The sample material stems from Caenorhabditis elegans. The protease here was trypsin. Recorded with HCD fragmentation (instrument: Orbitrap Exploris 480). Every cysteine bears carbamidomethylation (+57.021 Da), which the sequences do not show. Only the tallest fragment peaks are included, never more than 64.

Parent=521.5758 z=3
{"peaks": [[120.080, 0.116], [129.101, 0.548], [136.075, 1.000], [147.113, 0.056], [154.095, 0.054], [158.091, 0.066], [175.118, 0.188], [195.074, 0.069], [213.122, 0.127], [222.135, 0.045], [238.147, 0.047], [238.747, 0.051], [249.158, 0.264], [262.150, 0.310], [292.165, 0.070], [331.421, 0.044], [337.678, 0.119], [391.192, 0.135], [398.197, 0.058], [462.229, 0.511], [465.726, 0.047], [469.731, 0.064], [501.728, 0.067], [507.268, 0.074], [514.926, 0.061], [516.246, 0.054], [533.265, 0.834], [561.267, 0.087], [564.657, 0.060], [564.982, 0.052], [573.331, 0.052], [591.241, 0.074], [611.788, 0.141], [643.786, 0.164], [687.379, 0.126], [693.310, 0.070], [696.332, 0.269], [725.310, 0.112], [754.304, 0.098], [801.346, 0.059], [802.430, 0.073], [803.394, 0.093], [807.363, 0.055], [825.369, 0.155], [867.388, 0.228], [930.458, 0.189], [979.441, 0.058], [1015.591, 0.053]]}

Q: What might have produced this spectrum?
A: LYKDAM[+15.9949]EYAAESR [99%]

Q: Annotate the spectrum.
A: 136.08 is immonium Y, 158.09 is y1-NH3, 175.12 is y1, 249.16 is a2, 262.15 is y2, 292.17 is int. YK, 391.19 is y3, 462.23 is y4, 533.27 is y5, 611.79 is y11-CH4SO²⁺, 643.79 is y11²⁺, 696.33 is y6, 725.31 is y12²⁺, 803.39 is b7-CH4SO, 807.36 is y7-H2O, 825.37 is y7, 867.39 is b7, 979.44 is y9-CH4SO

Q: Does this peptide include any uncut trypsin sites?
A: The peptide has 1, after K3.

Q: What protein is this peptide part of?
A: Probable clathrin heavy chain 1 (chc-1, P34574), residues 1535 to 1547.

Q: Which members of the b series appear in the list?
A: b7.

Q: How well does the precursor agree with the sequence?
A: Computed m/z 521.5767, giving -1.7 ppm error.